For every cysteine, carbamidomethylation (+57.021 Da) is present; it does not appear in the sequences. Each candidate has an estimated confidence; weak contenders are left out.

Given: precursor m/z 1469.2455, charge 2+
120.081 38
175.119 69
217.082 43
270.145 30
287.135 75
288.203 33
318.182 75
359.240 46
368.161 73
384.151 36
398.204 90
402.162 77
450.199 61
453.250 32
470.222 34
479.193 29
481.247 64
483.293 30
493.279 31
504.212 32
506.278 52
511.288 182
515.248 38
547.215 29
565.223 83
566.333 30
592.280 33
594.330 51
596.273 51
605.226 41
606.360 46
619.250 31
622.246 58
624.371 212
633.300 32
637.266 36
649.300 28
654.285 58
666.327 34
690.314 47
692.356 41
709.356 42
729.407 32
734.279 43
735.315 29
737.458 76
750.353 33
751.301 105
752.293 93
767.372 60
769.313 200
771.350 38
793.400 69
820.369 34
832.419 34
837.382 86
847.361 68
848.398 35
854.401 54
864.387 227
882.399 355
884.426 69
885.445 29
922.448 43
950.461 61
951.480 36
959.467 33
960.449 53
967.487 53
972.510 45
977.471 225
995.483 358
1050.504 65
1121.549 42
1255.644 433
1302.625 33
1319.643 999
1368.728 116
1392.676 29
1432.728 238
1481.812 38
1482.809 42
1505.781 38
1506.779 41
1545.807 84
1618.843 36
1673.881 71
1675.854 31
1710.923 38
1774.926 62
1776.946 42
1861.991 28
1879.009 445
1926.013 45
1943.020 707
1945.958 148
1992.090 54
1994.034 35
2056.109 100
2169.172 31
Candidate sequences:
- DTGQYGFLLPATQIIPTAQETWM[+15.9949]ALR - 0.99
Formula: C133H205N33O40S; Calculated mass: 2936.4742 Da; Mass error: +0.8 ppm; Explained intensity: 79%; Taxon: Homo sapiens; Neutral mass: 2936.476 Da
Fragment annotation: 120.081 immonium F | 175.119 y1 | 217.082 b2 | 270.145 internal-PAT | 287.135 internal-TGQ | 288.203 y2 | 318.182 internal-GFL | 359.240 y3 | 368.161 internal-YGF | 384.151 b4-H2O | 398.204 internal-PATQ | 402.162 b4 | 450.199 internal-TGQY | 481.247 internal-YGFL | 506.278 y4 | 511.288 internal-PATQI | 547.215 b5-H2O | 565.223 b5 | 605.226 b6-NH3 | 622.246 b6 | 624.371 internal-PATQII | 692.356 y5 | 729.407 y6-CH4SO | 751.301 b7-H2O | 752.293 b7-NH3 | 769.313 b7 | 793.400 y6 | 854.401 a8 | 864.387 b8-H2O | 882.399 b8 | 922.448 y7 | 967.487 a9 | 977.471 b9-H2O | 995.483 b9 | 1050.504 y8 | 1121.549 y9 | 1255.644 y11-CH4SO | 1302.625 y11-NH3 | 1319.643 y11 | 1368.728 y12-CH4SO | 1392.676 b13 | 1432.728 y12 | 1481.812 y13-CH4SO | 1482.809 y13-CH4SO iso1 | 1505.781 b14 | 1506.779 b14 iso1 | 1545.807 y13 | 1618.843 b15 | 1673.881 y14 | 1710.923 y15-CH4SO | 1774.926 y15 | 1879.009 y17-CH4SO | 1943.020 y17 | 1992.090 y18-CH4SO | 2056.109 y18 | 2169.172 y19

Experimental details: The sample originates from Homo sapiens. The digesting enzyme was trypsin. Fragmentation technique: HCD.